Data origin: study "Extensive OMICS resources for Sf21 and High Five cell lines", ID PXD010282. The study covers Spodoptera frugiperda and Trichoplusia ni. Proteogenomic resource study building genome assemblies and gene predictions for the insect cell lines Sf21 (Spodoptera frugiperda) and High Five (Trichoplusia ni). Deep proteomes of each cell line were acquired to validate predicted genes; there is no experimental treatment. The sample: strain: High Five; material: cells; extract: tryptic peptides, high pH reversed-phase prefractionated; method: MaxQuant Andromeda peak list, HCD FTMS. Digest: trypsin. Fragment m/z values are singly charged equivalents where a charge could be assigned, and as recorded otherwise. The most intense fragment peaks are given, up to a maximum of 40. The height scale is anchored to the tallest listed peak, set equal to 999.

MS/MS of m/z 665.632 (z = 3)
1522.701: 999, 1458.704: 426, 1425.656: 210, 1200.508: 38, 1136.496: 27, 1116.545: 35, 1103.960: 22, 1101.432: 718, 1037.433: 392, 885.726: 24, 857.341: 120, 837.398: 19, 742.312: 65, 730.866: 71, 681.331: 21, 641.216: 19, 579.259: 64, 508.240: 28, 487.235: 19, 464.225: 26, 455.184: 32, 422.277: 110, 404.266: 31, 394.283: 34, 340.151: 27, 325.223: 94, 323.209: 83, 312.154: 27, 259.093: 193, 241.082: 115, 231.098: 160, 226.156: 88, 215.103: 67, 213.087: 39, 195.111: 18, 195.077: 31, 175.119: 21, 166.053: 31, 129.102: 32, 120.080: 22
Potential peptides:
1) EEVDPPKVPM[Oxidation]DYDW[Dioxidation]AR (prob. 0.80)
2) EEVDPPKVP[Oxidation]MDYDW[Dioxidation]AR (prob. 0.05)
Localization is not certain.
Protein's organism: Trichoplusia ni
Ions assigned (top candidate):
1522.701: 999 y12, 1458.704: 426 y12-CH4SO, 1425.656: 210 y11, 1200.508: 38 y9, 1136.496: 27 y9-CH4SO, 1116.545: 35 unknown, 1103.960: 22 unknown, 1101.432: 718 y8, 1037.433: 392 y8-CH4SO, 885.726: 24 unknown, 857.341: 120 y6, 837.398: 19 unknown, 742.312: 65 y5, 730.866: 71 unknown, 681.331: 21 unknown, 641.216: 19 unknown, 579.259: 64 y4, 508.240: 28 unknown, 487.235: 19 unknown, 464.225: 26 y3, 455.184: 32 b4-H2O, 422.277: 110 int. PPKV, 404.266: 31 unknown, 394.283: 34 unknown, 340.151: 27 b3-H2O, 325.223: 94 int. PKV, 323.209: 83 int. PPK, 312.154: 27 int. VDP, 259.093: 193 b2, 241.082: 115 b2-H2O, 231.098: 160 a2, 226.156: 88 int. PK, 215.103: 67 int. VD, 213.087: 39 int. DP, 195.111: 18 int. PP, 195.077: 31 unknown, 175.119: 21 y1, 166.053: 31 unknown, 129.102: 32 unknown, 120.080: 22 unknown